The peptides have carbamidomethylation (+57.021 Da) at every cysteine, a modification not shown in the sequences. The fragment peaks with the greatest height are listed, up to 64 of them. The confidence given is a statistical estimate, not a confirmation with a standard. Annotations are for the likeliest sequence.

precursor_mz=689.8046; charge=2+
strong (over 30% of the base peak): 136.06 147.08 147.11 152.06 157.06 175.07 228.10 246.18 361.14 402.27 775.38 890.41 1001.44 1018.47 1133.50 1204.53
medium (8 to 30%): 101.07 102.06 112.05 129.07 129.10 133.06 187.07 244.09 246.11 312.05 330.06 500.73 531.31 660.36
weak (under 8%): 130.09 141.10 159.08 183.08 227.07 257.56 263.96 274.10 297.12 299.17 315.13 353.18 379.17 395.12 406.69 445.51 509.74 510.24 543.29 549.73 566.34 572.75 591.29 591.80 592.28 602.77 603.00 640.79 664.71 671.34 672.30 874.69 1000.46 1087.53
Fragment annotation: 147.11: y(1) +K, 246.18: y(2) +V, 402.27: y(4) +GV, 531.31: y(5) +E, 660.36: y(6) +E, 775.38: y(7) +D, 890.41: y(8) +D, 1018.47: y(9) +Q, 509.74: y(9)++, 1133.50: y(10) +D, 1204.53: y(11) +A, 602.77: y(11)++, 175.07: b(2) +SS, 246.11: b(3) +A, 361.14: b(4) +D, 129.10: y(1)-H2O, 130.09: y(1)-NH3, 1000.46: y(9)-H2O, 1001.44: y(9)-NH3, 500.73: y(9)-H2O++, 157.06: b(2)-H2O, 228.10: b(3)-H2O, 147.08: a(2), 159.08: internal SA, 187.07: internal AD, 244.09: internal DQ, 274.10: internal SAD, 315.13: internal ADQ, 101.07: imm. Q, 102.06: imm. E, 510.24: y(9)++ 13C
Hits:
#1 SSADQDDEEGVVK: 0.99
Modified residues: none
Formula: C54H87N15O27
Theoretical neutral mass: 1377.5896 Da
Precursor error: +3.7 ppm
Matched intensity: 68%
Protein match: Mediator of RNA polymerase II transcription subunit 17 (MED17, Q9NVC6)
Protein's organism: Homo sapiens

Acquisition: The sample was sourced from Homo sapiens. Sample conditions: strain: SH-SY5Y; material: cells; genotype: tetracycline-inducible TrkA expression, induced; treatment: NGF with and without cycloheximide, unstimulated control (SILAC mix); method: Q Exactive, triple SILAC labelling; extract: phosphopeptides, SCX fractionation and TiO2 enrichment; silac time points: 0 min, 120 min, 120 min with cycloheximide; fraction: SCX S01. Fragmentation was done with HCD.